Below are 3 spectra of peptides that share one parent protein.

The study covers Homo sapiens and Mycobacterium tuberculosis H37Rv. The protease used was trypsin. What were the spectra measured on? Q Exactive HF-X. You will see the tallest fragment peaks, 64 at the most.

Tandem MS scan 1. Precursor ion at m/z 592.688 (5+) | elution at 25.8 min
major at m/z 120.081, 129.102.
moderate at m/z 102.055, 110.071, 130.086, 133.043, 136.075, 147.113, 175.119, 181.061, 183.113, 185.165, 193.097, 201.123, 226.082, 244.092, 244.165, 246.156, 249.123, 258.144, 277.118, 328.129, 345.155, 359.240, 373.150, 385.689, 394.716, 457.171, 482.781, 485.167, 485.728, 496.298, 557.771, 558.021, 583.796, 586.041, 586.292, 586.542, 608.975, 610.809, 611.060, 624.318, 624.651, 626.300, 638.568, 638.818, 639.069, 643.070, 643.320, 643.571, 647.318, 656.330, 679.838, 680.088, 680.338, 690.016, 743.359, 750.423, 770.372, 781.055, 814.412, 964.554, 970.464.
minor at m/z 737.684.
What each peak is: 175.119 (y1), 246.156 (y2), 359.240 (y3), 496.298 (y4), 656.330 (y5), 770.372 (y6), 385.689 (y6++), 485.728 (y8++), 608.975 (y16+++), 647.318 (y17+++), 690.016 (y18+++), 743.359 (y19+++), 781.055 (y20+++), 244.092 (b2), 226.082 (b2-H2O), 373.150 (b3-H2O), 102.055 (a1), 110.071 (imm. H), 120.081 (imm. F), 133.043 (imm. C(cam))
Hits:
- ENFEVLC(+57.02)KDGTRKPVTDAENC(+57.02)HLAR (99%)

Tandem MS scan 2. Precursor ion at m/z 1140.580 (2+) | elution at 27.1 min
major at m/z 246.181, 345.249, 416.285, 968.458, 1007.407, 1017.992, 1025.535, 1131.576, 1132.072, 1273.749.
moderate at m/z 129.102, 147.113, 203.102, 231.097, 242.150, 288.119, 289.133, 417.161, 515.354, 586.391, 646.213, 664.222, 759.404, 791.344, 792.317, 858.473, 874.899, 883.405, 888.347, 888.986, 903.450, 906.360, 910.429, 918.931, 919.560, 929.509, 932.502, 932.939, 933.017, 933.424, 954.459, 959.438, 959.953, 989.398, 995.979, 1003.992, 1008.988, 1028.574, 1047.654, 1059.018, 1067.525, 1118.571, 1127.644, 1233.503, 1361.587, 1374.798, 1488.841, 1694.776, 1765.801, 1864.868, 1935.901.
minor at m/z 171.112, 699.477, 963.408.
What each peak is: 147.113 (y1), 246.181 (y2), 345.249 (y3), 416.285 (y4), 515.354 (y5), 586.391 (y6), 699.477 (y7), 919.560 (y9), 1047.654 (y10), 1273.749 (y12), 1374.798 (y13), 1488.841 (y14), 888.986 (y16++), 932.502 (y17++), 1025.535 (y19++), 231.097 (b2), 288.119 (b3), 417.161 (b4), 664.222 (b6), 792.317 (b7), 906.360 (b8), 1007.407 (b9), 1233.503 (b11), 1361.587 (b12), 791.344 (b14++), 1694.776 (b15), 1765.801 (b16), 883.405 (b16++), 1864.868 (b17), 932.939 (b17++), 1935.901 (b18), 968.458 (b18++), 1017.992 (b19++), 1067.525 (b20++), 129.102 (y1-H2O), 646.213 (b6-H2O), 888.347 (b8-H2O), 989.398 (b9-H2O), 874.899 (b16-NH3++), 959.953 (b18-NH3++), 1008.988 (b19-H2O++), 1059.018 (b20-NH3++), 203.102 (a2), 1131.576 (precursor-H2O++), 1132.072 (precursor-NH3++), 171.112 (int(AV)), 242.150 (int(AVA)), 289.133 (int(C(+57.02)K))
Hits:
- TEGESC(+57.02)KNTPEKGYLAVAVVK (99%)

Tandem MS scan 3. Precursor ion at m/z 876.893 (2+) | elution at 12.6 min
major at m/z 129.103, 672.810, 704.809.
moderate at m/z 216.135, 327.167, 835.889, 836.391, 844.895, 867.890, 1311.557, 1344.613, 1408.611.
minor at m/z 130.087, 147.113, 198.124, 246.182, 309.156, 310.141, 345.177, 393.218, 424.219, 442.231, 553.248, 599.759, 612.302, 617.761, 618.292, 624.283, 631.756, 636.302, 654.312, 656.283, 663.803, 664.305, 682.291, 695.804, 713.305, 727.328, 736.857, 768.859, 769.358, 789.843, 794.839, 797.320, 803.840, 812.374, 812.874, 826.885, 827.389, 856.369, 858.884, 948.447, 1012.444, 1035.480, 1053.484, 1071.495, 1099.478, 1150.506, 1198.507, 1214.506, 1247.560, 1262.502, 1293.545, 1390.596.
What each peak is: 147.113 (y1), 246.182 (y2), 393.218 (y3), 553.248 (y4), 682.291 (y5), 797.320 (y6), 1012.444 (y8), 1099.478 (y9), 1214.506 (y10), 1311.557 (y11), 656.283 (y11++), 1408.611 (y12), 704.809 (y12++), 768.859 (y13++), 812.374 (y14++), 345.177 (b3), 442.231 (b4), 654.312 (b6), 1071.495 (b10), 803.840 (b14++), 129.103 (y1-H2O), 130.087 (y1-NH3), 618.292 (y5-CH4SO), 948.447 (y8-CH4SO), 1035.480 (y9-CH4SO), 1150.506 (y10-CH4SO), 1247.560 (y11-CH4SO), 1293.545 (y11-H2O), 624.283 (y11-CH4SO++), 1344.613 (y12-CH4SO), 1390.596 (y12-H2O), 672.810 (y12-CH4SO++), 695.804 (y12-H2O++), 736.857 (y13-CH4SO++), 327.167 (b3-H2O), 424.219 (b4-H2O), 636.302 (b6-H2O), 1053.484 (b10-H2O), 794.839 (b14-H2O++), 844.895 (precursor-CH4SO++), 867.890 (precursor-H2O++), 198.124 (int(SK-H2O)), 216.135 (int(SK)), 310.141 (int(PPD)), 612.302 (int(PPDSSK)), 769.358 (y13++ isotope), 812.874 (y14++ isotope)
Hits:
- ESKPPDSSKDEC(+57.02)M(+15.99)VK (99%)

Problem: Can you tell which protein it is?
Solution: Serotransferrin (TF, Q29443, Bos taurus).

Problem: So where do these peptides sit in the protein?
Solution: ESKPPDSSKDECMVK (351-365), TEGESCKNTPEKGYLAVAVVK (436-456), ENFEVLCKDGTRKPVTDAENCHLAR (583-607).

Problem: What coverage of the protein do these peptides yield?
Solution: They account for 61 of the protein's 704 residues (9%).